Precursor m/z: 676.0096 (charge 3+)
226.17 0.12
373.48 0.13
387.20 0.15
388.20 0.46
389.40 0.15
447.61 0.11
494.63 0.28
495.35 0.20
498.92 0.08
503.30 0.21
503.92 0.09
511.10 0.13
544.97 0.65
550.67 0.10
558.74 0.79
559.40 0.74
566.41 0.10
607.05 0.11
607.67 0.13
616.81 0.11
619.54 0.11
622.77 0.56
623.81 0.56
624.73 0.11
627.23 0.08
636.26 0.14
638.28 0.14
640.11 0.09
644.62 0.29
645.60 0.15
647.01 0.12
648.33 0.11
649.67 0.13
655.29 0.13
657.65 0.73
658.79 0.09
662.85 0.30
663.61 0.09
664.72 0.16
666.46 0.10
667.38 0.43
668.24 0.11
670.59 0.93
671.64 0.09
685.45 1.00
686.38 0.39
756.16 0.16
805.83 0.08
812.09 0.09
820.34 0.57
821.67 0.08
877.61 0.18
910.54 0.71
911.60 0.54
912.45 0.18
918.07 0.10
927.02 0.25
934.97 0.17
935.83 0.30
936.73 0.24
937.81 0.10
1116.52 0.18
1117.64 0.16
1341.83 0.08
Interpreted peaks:
y4 388.20
y7 685.45
y9 910.54
b4++ 387.20
b7 1116.52
b7++ 558.74
b8++ 607.67
b9 1341.83
b12++ 820.34
y4 iso1 389.40
y7 iso1 686.38
b7 iso1 1117.64
First choice: [+229.1629]-EREESQQPQPAEGGVR
P(correct): 0.99
Elemental formula: C80[13C]4H137N26[15N]O31
Error: -0.4 ppm
Intensity explained: 30%
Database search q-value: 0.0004
Source protein: ATP-dependent RNA helicase (PAPYR_10712, A0ABQ8U5D4)
Organism: Paratrimastix pyriformis
Order taken from the database: E1-E4, S5-Q7, P10-E12, G13-R16

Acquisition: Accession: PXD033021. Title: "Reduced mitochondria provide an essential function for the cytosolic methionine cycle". Taxon: Paratrimastix pyriformis. Conditions of this sample: material: cells; tmt channels: differential centrifugation subcellular fractions (LOPIT). The digest was prepared with trypsin. The spectra come from Orbitrap Fusion, and fragmentation was by CID. Low-resolution MS/MS; allow 0.5 m/z on fragment masses.